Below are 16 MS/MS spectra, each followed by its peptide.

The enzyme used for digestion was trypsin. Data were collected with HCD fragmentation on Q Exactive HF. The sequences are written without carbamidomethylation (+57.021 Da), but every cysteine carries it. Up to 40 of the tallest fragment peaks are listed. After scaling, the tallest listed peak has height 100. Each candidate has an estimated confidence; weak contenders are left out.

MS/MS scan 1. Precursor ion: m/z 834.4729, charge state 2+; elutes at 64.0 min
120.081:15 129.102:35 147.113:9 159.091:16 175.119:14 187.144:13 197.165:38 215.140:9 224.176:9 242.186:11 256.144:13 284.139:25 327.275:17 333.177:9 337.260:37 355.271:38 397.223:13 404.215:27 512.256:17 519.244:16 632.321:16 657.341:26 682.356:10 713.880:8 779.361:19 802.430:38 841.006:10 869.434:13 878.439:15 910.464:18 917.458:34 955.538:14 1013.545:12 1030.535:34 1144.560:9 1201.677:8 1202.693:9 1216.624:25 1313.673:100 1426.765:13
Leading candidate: KLLPWLDGLLDAGEK
How sure: 0.99
Intensity explained: 71%
Cleavages seen: 11 of 14
Residues whose order the peaks leave open: K1-L2, G8-L9, G13-E14
Fragment annotation:
120.081 15 ?
129.102 35 y1-H2O
147.113 9 y1
159.091 16 imm W
175.119 14 ?
187.144 13 ?
197.165 38 ?
215.140 9 ?
224.176 9 b2-H2O
242.186 11 b2
256.144 13 internal-PW-CO
284.139 25 internal-PW
327.275 17 a3
333.177 9 y3
337.260 37 b3-H2O
355.271 38 b3
397.223 13 internal-LPW
404.215 27 y4
512.256 17 ?
519.244 16 y5
632.321 16 y6
657.341 26 y12²⁺
682.356 10 internal-PWLDGL
713.880 8 y13²⁺
779.361 19 ?
802.430 38 y8
841.006 10 ?
869.434 13 ?
878.439 15 ?
910.464 18 ?
917.458 34 y9
955.538 14 ?
1013.545 12 ?
1030.535 34 y10
1144.560 9 ?
1201.677 8 ?
1202.693 9 ?
1216.624 25 y11
1313.673 100 y12
1426.765 13 y13

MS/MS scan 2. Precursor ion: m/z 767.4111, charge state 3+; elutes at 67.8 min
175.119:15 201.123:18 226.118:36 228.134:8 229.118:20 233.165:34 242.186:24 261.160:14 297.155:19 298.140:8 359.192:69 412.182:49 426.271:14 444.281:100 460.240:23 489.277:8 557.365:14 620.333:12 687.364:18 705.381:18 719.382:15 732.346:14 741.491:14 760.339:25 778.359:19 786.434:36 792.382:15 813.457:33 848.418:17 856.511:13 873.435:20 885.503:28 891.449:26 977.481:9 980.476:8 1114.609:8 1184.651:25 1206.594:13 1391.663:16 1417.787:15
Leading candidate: VGTYEDLIPQADLVVNLTPDK
How sure: 0.90
Intensity explained: 41%
Cleavages seen: 8 of 20
Residues whose order the peaks leave open: V1-L7, P9-Q10, A11-L13, N16-L17, P19-K21
Fragment annotation:
175.119 15 ?
201.123 18 ?
226.118 36 ?
228.134 8 ?
229.118 20 ?
233.165 34 ?
242.186 24 ?
261.160 14 ?
297.155 19 internal-PQA
298.140 8 ?
359.192 69 y3
412.182 49 internal-PQAD
426.271 14 internal-LVVN
444.281 100 ?
460.240 23 y4
489.277 8 ?
557.365 14 ?
620.333 12 ?
687.364 18 y6
705.381 18 y13²⁺
719.382 15 ?
732.346 14 ?
741.491 14 ?
760.339 25 ?
778.359 19 b7
786.434 36 y7
792.382 15 ?
813.457 33 ?
848.418 17 ?
856.511 13 ?
873.435 20 b8-H2O
885.503 28 y8
891.449 26 b8
977.481 9 ?
980.476 8 ?
1114.609 8 ?
1184.651 25 y11
1206.594 13 ?
1391.663 16 ?
1417.787 15 ?

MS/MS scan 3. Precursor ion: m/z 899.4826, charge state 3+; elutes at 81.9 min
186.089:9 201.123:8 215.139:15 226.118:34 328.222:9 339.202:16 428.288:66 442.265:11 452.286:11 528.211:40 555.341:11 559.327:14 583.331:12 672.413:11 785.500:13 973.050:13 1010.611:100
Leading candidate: TLLNPYFGEFGGQYVPQILMPALK
How sure: 0.90
Intensity explained: 84%
Cleavages seen: 9 of 23
Residues whose order the peaks leave open: T1-L2, P5-Y14, P16-Q17, P21-K24
Fragment annotation:
186.089 9 internal-GQ
201.123 8 ?
215.139 15 b2
226.118 34 internal-PQ
328.222 9 b3
339.202 16 internal-PQI
428.288 66 y4
442.265 11 b4
452.286 11 internal-PQIL
528.211 40 ?
555.341 11 y10²⁺
559.327 14 y5
583.331 12 internal-PQILM
672.413 11 y6
785.500 13 y7
973.050 13 ?
1010.611 100 y9

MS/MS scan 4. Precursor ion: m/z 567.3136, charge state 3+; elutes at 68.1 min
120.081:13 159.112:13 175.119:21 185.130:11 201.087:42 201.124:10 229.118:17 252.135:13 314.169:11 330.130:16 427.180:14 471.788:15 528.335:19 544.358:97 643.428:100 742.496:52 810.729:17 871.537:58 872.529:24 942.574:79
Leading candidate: ESVEEALAEVVGALKR
How sure: 0.90
Intensity explained: 88%
Cleavages seen: 7 of 15
Residues whose order the peaks leave open: E1-A6, G12-K15
Fragment annotation:
120.081 13 ?
159.112 13 ?
175.119 21 y1
185.130 11 internal-AL
201.087 42 internal-EA
201.124 10 internal-VE-CO
229.118 17 internal-VE
252.135 13 ?
314.169 11 internal-EAL
330.130 16 internal-EEA
427.180 14 b4-H2O
471.788 15 y9²⁺
528.335 19 y10²⁺
544.358 97 y5
643.428 100 y6
742.496 52 y7
810.729 17 ?
871.537 58 y8
872.529 24 ?
942.574 79 y9

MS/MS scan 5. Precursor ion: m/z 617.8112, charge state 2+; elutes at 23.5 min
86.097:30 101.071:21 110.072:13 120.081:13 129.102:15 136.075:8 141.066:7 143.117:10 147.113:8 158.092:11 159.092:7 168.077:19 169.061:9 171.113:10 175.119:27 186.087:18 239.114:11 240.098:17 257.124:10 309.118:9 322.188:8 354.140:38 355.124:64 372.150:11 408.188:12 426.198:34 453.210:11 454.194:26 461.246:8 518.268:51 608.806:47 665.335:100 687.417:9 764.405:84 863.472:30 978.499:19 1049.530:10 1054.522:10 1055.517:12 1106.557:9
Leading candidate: QGADVVFGSAQR
How sure: 0.99
Intensity explained: 77%
Cleavages seen: 9 of 11
Residues whose order the peaks leave open: S9-Q11
Fragment annotation:
86.097 30 ?
101.071 21 a1
110.072 13 ?
120.081 13 imm F
129.102 15 ?
136.075 8 ?
141.066 7 ?
143.117 10 ?
147.113 8 ?
158.092 11 a2
159.092 7 ?
168.077 19 b2-H2O
169.061 9 b2-NH3
171.113 10 ?
175.119 27 y1
186.087 18 b2
239.114 11 b3-H2O
240.098 17 b3-NH3
257.124 10 b3
309.118 9 ?
322.188 8 ?
354.140 38 b4-H2O
355.124 64 b4-NH3
372.150 11 b4
408.188 12 ?
426.198 34 ?
453.210 11 b5-H2O
454.194 26 b5-NH3
461.246 8 y4
518.268 51 y5
608.806 47 p-H2O²⁺
665.335 100 y6
687.417 9 ?
764.405 84 y7
863.472 30 y8
978.499 19 y9
1049.530 10 y10
1054.522 10 ?
1055.517 12 ?
1106.557 9 y11

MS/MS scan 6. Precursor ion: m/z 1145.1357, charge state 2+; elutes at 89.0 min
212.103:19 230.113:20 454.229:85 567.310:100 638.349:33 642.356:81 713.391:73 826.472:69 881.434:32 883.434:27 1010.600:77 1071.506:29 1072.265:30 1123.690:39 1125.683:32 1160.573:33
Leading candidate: [Gln->pyro-Glu]-QITQLANEEGVIALIAGPDVVR
How sure: 0.90
Intensity explained: 81%
Cleavages seen: 9 of 21
Residues whose order the peaks leave open: Q1-Q4, N7-E8, E9-V11, A13-L14, G17-R22
Fragment annotation:
212.103 19 internal-TQ-H2O
230.113 20 internal-TQ
454.229 85 b4
567.310 100 b5
638.349 33 b6
642.356 81 y6
713.391 73 y7
826.472 69 y8
881.434 32 b8
883.434 27 ?
1010.600 77 y10
1071.506 29 ?
1072.265 30 ?
1123.690 39 y11
1125.683 32 ?
1160.573 33 ?

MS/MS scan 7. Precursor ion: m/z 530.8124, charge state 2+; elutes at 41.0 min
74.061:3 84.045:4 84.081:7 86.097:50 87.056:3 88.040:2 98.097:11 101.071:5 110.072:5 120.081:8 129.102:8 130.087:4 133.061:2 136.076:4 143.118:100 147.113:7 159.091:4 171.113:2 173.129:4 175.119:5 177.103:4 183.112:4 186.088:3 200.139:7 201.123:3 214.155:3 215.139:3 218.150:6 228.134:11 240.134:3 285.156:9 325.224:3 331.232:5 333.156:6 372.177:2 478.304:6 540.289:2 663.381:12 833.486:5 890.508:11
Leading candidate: QVGISKTTAR
How sure: 0.90
Intensity explained: 34%
Cleavages seen: 4 of 9
Residues whose order the peaks leave open: Q1-V2, S5-A9
Fragment annotation:
74.061 3 imm T
84.045 4 imm Q-NH3
84.081 7 imm K-NH3
86.097 50 imm L/I
87.056 3 ?
88.040 2 ?
98.097 11 ?
101.071 5 a1
110.072 5 ?
120.081 8 ?
129.102 8 ?
130.087 4 ?
133.061 2 ?
136.076 4 ?
143.118 100 ?
147.113 7 ?
159.091 4 ?
171.113 2 ?
173.129 4 ?
175.119 5 y1
177.103 4 ?
183.112 4 ?
186.088 3 ?
200.139 7 a2
201.123 3 ?
214.155 3 ?
215.139 3 ?
218.150 6 ?
228.134 11 b2
240.134 3 ?
285.156 9 b3
325.224 3 ?
331.232 5 ?
333.156 6 ?
372.177 2 ?
478.304 6 ?
540.289 2 ?
663.381 12 y6
833.486 5 y8
890.508 11 ?

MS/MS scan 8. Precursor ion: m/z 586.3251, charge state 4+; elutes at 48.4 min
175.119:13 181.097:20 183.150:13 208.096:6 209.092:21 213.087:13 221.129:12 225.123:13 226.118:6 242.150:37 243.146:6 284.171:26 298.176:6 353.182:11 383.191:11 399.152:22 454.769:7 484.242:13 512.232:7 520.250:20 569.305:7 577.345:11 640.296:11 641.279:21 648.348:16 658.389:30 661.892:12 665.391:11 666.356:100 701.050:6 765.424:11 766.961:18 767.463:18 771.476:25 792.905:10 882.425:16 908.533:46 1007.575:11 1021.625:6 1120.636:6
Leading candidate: LQPDEGIEIQVLNKVPGLDHK
How sure: 0.90
Intensity explained: 56%
Cleavages seen: 9 of 20
Residues whose order the peaks leave open: L1-Q2, P3-G6, I7-E8, I9-V11, N13-K14, G17-D19, H20-K21
Fragment annotation:
175.119 13 ?
181.097 20 ?
183.150 13 ?
208.096 6 ?
209.092 21 ?
213.087 13 internal-PD
221.129 12 ?
225.123 13 b2-NH3
226.118 6 internal-QP
242.150 37 b2
243.146 6 internal-NK
284.171 26 y2
298.176 6 ?
353.182 11 ?
383.191 11 internal-PGLD
399.152 22 internal-PDEG
454.769 7 ?
484.242 13 ?
512.232 7 internal-PDEGI
520.250 20 internal-PGLDH
569.305 7 y5
577.345 11 ?
640.296 11 b6
641.279 21 internal-PDEGIE
648.348 16 y6-H2O
658.389 30 ?
661.892 12 ?
665.391 11 y12-H2O²⁺
666.356 100 y6
701.050 6 y19³⁺
765.424 11 y7
766.961 18 ?
767.463 18 ?
771.476 25 ?
792.905 10 ?
882.425 16 b8
908.533 46 ?
1007.575 11 y9
1021.625 6 ?
1120.636 6 y10

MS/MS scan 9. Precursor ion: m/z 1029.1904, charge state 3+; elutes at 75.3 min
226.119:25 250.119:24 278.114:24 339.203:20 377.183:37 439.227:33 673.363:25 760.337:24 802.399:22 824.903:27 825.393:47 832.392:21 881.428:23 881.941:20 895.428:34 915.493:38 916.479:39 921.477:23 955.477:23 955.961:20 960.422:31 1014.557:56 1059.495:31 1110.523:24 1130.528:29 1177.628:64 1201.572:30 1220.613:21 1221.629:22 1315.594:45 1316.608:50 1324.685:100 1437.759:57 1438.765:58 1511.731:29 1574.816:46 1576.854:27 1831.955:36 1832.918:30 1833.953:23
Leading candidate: VFNFDHAEVAANPVHLFYVLEQQIER
How sure: 0.99
Intensity explained: 58%
Cleavages seen: 14 of 25
Residues whose order the peaks leave open: V1-H6, A7-E8, P13-V14, Q22-R26
Fragment annotation:
226.119 25 ?
250.119 24 ?
278.114 24 ?
339.203 20 ?
377.183 37 ?
439.227 33 ?
673.363 25 y5
760.337 24 b6
802.399 22 y6
824.903 27 b15²⁺
825.393 47 ?
832.392 21 ?
881.428 23 b16²⁺
881.941 20 ?
895.428 34 ?
915.493 38 y7
916.479 39 ?
921.477 23 ?
955.477 23 ?
955.961 20 ?
960.422 31 b8
1014.557 56 y8
1059.495 31 b9
1110.523 24 ?
1130.528 29 b10
1177.628 64 y9
1201.572 30 b11
1220.613 21 ?
1221.629 22 ?
1315.594 45 b12
1316.608 50 b12 13C
1324.685 100 y10
1437.759 57 y11
1438.765 58 y11 13C
1511.731 29 b14
1574.816 46 y12
1576.854 27 ?
1831.955 36 ?
1832.918 30 ?
1833.953 23 ?

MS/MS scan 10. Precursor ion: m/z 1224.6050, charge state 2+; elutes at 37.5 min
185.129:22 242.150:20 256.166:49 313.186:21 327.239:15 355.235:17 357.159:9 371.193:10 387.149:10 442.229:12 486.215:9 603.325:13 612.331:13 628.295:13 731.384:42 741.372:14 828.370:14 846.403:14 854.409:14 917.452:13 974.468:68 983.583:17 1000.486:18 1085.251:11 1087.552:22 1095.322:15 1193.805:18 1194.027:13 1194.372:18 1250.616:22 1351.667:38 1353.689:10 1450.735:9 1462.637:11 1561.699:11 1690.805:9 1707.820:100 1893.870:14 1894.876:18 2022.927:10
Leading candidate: IAAVAEGEPCVTYIGADGAGHYVK
How sure: 0.99
Intensity explained: 76%
Cleavages seen: 16 of 23
Residues whose order the peaks leave open: I1-A2, P9-C10, G18-A19, G20-K24
Fragment annotation:
185.129 22 b2
242.150 20 internal-AAV
256.166 49 b3
313.186 21 internal-AAVA
327.239 15 a4
355.235 17 b4
357.159 9 internal-PCV
371.193 10 internal-AVAE
387.149 10 internal-AEGE
442.229 12 ?
486.215 9 ?
603.325 13 y5
612.331 13 b7
628.295 13 ?
731.384 42 y7
741.372 14 b8
828.370 14 ?
846.403 14 y8
854.409 14 y16²⁺
917.452 13 y9
974.468 68 y10
983.583 17 ?
1000.486 18 ?
1085.251 11 ?
1087.552 22 y11
1095.322 15 ?
1193.805 18 ?
1194.027 13 ?
1194.372 18 ?
1250.616 22 y12
1351.667 38 y13
1353.689 10 ?
1450.735 9 y14
1462.637 11 ?
1561.699 11 ?
1690.805 9 y16-NH3
1707.820 100 y16
1893.870 14 y18
1894.876 18 y18 13C
2022.927 10 y19

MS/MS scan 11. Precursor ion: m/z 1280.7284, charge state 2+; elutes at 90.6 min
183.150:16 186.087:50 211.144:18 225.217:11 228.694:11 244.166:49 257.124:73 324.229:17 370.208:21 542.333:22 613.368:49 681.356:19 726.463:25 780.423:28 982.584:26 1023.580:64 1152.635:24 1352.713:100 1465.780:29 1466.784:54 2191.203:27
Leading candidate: NAALPILFAALLAEEPVELQNVPK
How sure: 0.90
Intensity explained: 82%
Cleavages seen: 9 of 23
Residues whose order the peaks leave open: N1-A2, P5-A10, A13-E14, P16-V22, P23-K24
Fragment annotation:
183.150 16 internal-LP-CO
186.087 50 b2
211.144 18 internal-LP
225.217 11 ?
228.694 11 ?
244.166 49 y2
257.124 73 b3
324.229 17 internal-LPI
370.208 21 b4
542.333 22 internal-PILFA
613.368 49 internal-PILFAA
681.356 19 internal-PVELQN
726.463 25 ?
780.423 28 ?
982.584 26 b10
1023.580 64 y9
1152.635 24 y10
1352.713 100 y12
1465.780 29 y13
1466.784 54 ?
2191.203 27 y20

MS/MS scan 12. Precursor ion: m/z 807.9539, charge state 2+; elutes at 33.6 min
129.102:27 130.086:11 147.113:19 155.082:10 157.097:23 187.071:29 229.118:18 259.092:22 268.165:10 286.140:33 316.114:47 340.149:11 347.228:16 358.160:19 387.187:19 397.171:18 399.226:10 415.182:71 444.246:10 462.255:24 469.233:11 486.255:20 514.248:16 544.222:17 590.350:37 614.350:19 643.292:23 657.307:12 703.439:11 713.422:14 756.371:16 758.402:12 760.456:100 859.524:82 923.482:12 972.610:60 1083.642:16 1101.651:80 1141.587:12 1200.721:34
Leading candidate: VGEEVEIVGIKDTVK
How sure: 0.99
Intensity explained: 88%
Cleavages seen: 12 of 14
Residues whose order the peaks leave open: V1-G2, T13-V14
Fragment annotation:
129.102 27 a2
130.086 11 y1-NH3
147.113 19 y1
155.082 10 ?
157.097 23 b2
187.071 29 internal-GE
229.118 18 internal-EV
259.092 22 internal-EE
268.165 10 ?
286.140 33 b3
316.114 47 internal-GEE
340.149 11 internal-EEV-H2O
347.228 16 y3
358.160 19 internal-EEV
387.187 19 a4
397.171 18 b4-H2O
399.226 10 internal-EIVG
415.182 71 b4
444.246 10 y4-H2O
462.255 24 y4
469.233 11 ?
486.255 20 a5
514.248 16 b5
544.222 17 ?
590.350 37 y5
614.350 19 ?
643.292 23 b6
657.307 12 ?
703.439 11 y6
713.422 14 ?
756.371 16 b7
758.402 12 ?
760.456 100 y7
859.524 82 y8
923.482 12 ?
972.610 60 y9
1083.642 16 y10-H2O
1101.651 80 y10
1141.587 12 ?
1200.721 34 y11

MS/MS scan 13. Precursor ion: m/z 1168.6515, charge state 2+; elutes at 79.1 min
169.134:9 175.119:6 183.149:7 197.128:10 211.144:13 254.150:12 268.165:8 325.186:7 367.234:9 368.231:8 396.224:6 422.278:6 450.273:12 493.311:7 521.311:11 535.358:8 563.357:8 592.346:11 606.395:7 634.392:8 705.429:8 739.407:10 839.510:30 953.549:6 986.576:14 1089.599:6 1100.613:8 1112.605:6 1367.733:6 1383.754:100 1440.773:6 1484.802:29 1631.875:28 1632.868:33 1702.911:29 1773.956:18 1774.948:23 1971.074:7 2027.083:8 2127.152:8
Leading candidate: LPVGPVAAFTPWNFPINQIVR
How sure: 0.99
Intensity explained: 84%
Cleavages seen: 12 of 20
Residues whose order the peaks leave open: L1-P2, P5-V6, P11-W12, P15-V20
Fragment annotation:
169.134 9 internal-PV-CO
175.119 6 y1
183.149 7 a2
197.128 10 internal-PV
211.144 13 b2
254.150 12 internal-PVG
268.165 8 internal-PVA
325.186 7 internal-PIN
367.234 9 b4
368.231 8 ?
396.224 6 ?
422.278 6 ?
450.273 12 internal-PVGPV
493.311 7 ?
521.311 11 internal-PVGPVA
535.358 8 a6
563.357 8 b6
592.346 11 ?
606.395 7 a7
634.392 8 b7
705.429 8 b8
739.407 10 ?
839.510 30 y7
953.549 6 b10
986.576 14 y8
1089.599 6 ?
1100.613 8 y9
1112.605 6 ?
1367.733 6 ?
1383.754 100 y11
1440.773 6 ?
1484.802 29 y12
1631.875 28 y13
1632.868 33 y13 13C
1702.911 29 y14
1773.956 18 y15
1774.948 23 y15 13C
1971.074 7 ?
2027.083 8 y18
2127.152 8 ?

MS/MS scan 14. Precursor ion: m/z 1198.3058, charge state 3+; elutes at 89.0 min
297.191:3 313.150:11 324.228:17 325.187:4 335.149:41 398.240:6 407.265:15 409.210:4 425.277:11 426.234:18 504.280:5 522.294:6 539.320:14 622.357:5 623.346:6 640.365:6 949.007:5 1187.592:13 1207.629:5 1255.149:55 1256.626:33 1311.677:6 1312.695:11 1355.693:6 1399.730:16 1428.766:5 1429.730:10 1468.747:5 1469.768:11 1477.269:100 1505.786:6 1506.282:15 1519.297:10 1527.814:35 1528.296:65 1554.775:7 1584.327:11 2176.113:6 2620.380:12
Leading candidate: TNPLLTPFSLPPFSAIRPEDIVPAVQSALADCR
How sure: 0.90
Intensity explained: 60%
Cleavages seen: 9 of 32
Residues whose order the peaks leave open: T1-P3, P7-S9, P11-D20, I21-V22, P23-D31, C32-R33
Fragment annotation:
297.191 3 ?
313.150 11 b3
324.228 17 internal-PLL
325.187 4 internal-NPL
335.149 41 y2
398.240 6 a4
407.265 15 ?
409.210 4 b4-NH3
425.277 11 internal-PLLT
426.234 18 b4
504.280 5 ?
522.294 6 b5-NH3
539.320 14 b5
622.357 5 b6-H2O
623.346 6 b6-NH3
640.365 6 b6
949.007 5 ?
1187.592 13 y11
1207.629 5 ?
1255.149 55 y23²⁺
1256.626 33 ?
1311.677 6 y24²⁺
1312.695 11 ?
1355.693 6 ?
1399.730 16 y13
1428.766 5 ?
1429.730 10 ?
1468.747 5 y27-NH3²⁺
1469.768 11 ?
1477.269 100 y27²⁺
1505.786 6 ?
1506.282 15 ?
1519.297 10 y28-NH3²⁺
1527.814 35 ?
1528.296 65 ?
1554.775 7 ?
1584.327 11 y29²⁺
2176.113 6 b20-H2O
2620.380 12 ?

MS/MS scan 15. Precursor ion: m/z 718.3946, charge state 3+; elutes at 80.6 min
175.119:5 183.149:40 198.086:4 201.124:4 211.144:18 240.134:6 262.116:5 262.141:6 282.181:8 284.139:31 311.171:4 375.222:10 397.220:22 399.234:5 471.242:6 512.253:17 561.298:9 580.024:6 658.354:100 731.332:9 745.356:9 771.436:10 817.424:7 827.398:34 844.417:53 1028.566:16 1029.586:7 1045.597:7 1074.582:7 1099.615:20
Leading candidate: LPTDNFGVPLAGSLIPWIDK
How sure: 0.99
Intensity explained: 81%
Cleavages seen: 10 of 19
Residues whose order the peaks leave open: L1-P2, T3-G7, P9-L10, G12-L14, D19-K20
Fragment annotation:
175.119 5 ?
183.149 40 a2
198.086 4 ?
201.124 4 internal-SL
211.144 18 b2
240.134 6 ?
262.116 5 internal-NF
262.141 6 y2
282.181 8 internal-PLA
284.139 31 internal-PW
311.171 4 ?
375.222 10 y3
397.220 22 internal-IPW
399.234 5 ?
471.242 6 ?
512.253 17 ?
561.298 9 y4
580.024 6 ?
658.354 100 y5
731.332 9 ?
745.356 9 b7
771.436 10 y6
817.424 7 ?
827.398 34 b8-NH3
844.417 53 b8
1028.566 16 y9
1029.586 7 ?
1045.597 7 ?
1074.582 7 ?
1099.615 20 y10

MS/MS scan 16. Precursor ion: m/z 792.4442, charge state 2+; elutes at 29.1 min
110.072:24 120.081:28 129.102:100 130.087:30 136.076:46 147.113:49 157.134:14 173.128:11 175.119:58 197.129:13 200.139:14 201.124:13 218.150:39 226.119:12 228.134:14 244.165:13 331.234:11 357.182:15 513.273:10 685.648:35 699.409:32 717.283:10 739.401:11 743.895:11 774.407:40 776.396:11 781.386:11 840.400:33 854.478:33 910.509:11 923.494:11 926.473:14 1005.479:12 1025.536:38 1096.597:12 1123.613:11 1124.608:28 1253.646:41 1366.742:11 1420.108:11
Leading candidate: AIINGRGDEVVELAK
How sure: 0.90
Intensity explained: 44%
Cleavages seen: 6 of 14
Residues whose order the peaks leave open: A1-E9
Fragment annotation:
110.072 24 ?
120.081 28 ?
129.102 100 y1-H2O
130.087 30 y1-NH3
136.076 46 ?
147.113 49 y1
157.134 14 a2
173.128 11 ?
175.119 58 ?
197.129 13 ?
200.139 14 y2-H2O
201.124 13 y2-NH3
218.150 39 y2
226.119 12 ?
228.134 14 ?
244.165 13 ?
331.234 11 y3
357.182 15 ?
513.273 10 b10²⁺
685.648 35 ?
699.409 32 ?
717.283 10 ?
739.401 11 ?
743.895 11 ?
774.407 40 ?
776.396 11 ?
781.386 11 ?
840.400 33 ?
854.478 33 ?
910.509 11 ?
923.494 11 ?
926.473 14 b9
1005.479 12 ?
1025.536 38 b10
1096.597 12 ?
1123.613 11 ?
1124.608 28 b11
1253.646 41 b12
1366.742 11 b13
1420.108 11 ?